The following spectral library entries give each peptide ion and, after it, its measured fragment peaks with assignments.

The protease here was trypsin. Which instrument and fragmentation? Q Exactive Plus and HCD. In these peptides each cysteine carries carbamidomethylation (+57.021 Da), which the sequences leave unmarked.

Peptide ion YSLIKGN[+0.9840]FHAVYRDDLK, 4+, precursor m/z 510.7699
143.117 = 31
147.112 = 84 y1+
157.132 = 19
159.090 = 29
169.132 = 15
171.112 = 15
173.127 = 100
175.118 = 27
178.085 = 14
185.091 = 15
185.127 = 11
185.163 = 28
187.106 = 17
187.143 = 19
197.127 = 21
199.106 = 14
199.179 = 29
201.122 = 54
213.158 = 17
215.137 = 18
223.106 = 32 a2+
229.115 = 16
233.163 = 15
242.184 = 17 y2-H2O+
251.101 = 18 b2+
260.195 = 60 y2+
275.206 = 12
285.133 = 13
346.174 = 14 b3-H2O+
429.192 = 14
490.257 = 11 y8++
542.305 = 33
549.305 = 14
551.308 = 22
558.788 = 11 y9++
566.770 = 15
583.317 = 14
594.316 = 13
600.844 = 12
601.346 = 13
632.324 = 17 y10++
637.374 = 13
642.349 = 12
651.363 = 12
652.797 = 23
660.361 = 11
661.388 = 12
709.336 = 21 y12-H2O++
718.346 = 36 y12++
720.322 = 34
730.443 = 20
760.425 = 20
782.393 = 30 y13++
795.448 = 13
808.438 = 18
809.405 = 25 y6+
821.436 = 20
839.434 = 11
851.418 = 21
908.475 = 19 y7+
972.576 = 11
979.514 = 26 y8+
1101.608 = 14
1176.483 = 13
Confidence: fairly confident